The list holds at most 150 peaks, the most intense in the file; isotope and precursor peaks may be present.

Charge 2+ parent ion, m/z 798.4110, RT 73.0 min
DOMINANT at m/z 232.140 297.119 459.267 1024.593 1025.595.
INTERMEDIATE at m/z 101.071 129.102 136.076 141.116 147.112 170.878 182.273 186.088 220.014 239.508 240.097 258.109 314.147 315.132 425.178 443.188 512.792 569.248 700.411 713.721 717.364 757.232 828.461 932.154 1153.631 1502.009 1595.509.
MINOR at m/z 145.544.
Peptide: EGQQEPVQQLGAVGR - near certain
Mods: none
Molecular formula: C66H110N22O24
Theoretical neutral mass: 1594.8063 Da
Precursor mass error: +0.7 ppm
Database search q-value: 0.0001
Protein: Immunoglobulin superfamily member 1 (IGSF1, F6TRX2)
Position in protein: 767-781
Precursor neutral mass: 1594.807 Da
Order not fixed by the main ion series: E1-Q3, P6-V7, Q9-L10, G11-V13, G14-R15
Annotated peaks: imm(Q) 101.071, int. GQ 186.088, y2 232.140, int. QE-H2O 240.097, int. QE 258.109, b3-H2O 297.119, int. GQQ 314.147, b3 315.132, b4-H2O 425.178, b4 443.188, y5 459.267, y10^2 512.792, y7 700.411, y8 828.461, y10 1024.593, y10 iso1 1025.595, y11 1153.631

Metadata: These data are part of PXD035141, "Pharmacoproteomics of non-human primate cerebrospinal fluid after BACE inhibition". Biological source: Macaca mulatta. Conditions of this sample: material: cerebrospinal fluid. The digesting enzyme was trypsin. Data were collected with HCD fragmentation on Q Exactive.